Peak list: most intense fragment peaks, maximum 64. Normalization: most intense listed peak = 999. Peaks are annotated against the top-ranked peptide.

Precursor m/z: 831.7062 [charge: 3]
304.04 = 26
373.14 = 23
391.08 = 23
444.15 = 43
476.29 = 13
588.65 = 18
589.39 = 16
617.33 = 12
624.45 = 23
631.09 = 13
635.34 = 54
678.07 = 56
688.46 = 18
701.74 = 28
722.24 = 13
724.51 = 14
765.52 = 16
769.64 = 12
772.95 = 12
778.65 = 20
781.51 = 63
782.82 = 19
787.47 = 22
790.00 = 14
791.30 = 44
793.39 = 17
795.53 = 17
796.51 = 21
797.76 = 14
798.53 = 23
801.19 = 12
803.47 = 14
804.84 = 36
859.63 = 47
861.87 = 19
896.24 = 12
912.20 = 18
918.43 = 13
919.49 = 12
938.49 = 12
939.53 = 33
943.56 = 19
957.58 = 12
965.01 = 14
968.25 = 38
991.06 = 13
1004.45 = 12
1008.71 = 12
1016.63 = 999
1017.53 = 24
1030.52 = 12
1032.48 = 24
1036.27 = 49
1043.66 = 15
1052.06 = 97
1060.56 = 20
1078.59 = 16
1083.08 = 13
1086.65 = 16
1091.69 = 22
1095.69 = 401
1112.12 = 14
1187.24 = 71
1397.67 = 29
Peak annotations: y5 = 635.34; y9 = 1091.69; y10++ +R = 624.45; y12++ +WQ = 781.51; y14++ +GV = 859.63; y15++ +C(+57.02) = 939.53; y16++ +G = 968.25; y17++ +P = 1016.63; y17+++ = 678.07; y18++ +A = 1052.06; y19++ +S = 1095.69; b2 +C(+71.04)E = 304.04; b3 +S = 391.08; b3-H2O = 373.14; b4-H2O = 444.15
Candidate sequences:
1. C(+71.04)ESAPGC(+57.02)GVWQRPMIDNPNYK: leaning, 75%
2. other: doubtful, 25%

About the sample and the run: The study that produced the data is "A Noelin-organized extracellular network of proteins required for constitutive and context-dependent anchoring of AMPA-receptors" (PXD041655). Species listed for the study: Mus musculus and Rattus norvegicus. Recorded for this sample: method: Orbitrap Elite, nanoLC-MS/MS, CID top-10, positive; genotype: wild type; treatment: affinity purification with anti-GluA1-4 antibody mix. Digestion protease: trypsin. Ion dissociation was performed by CID. Fragment m/z values are accurate only to about 0.5.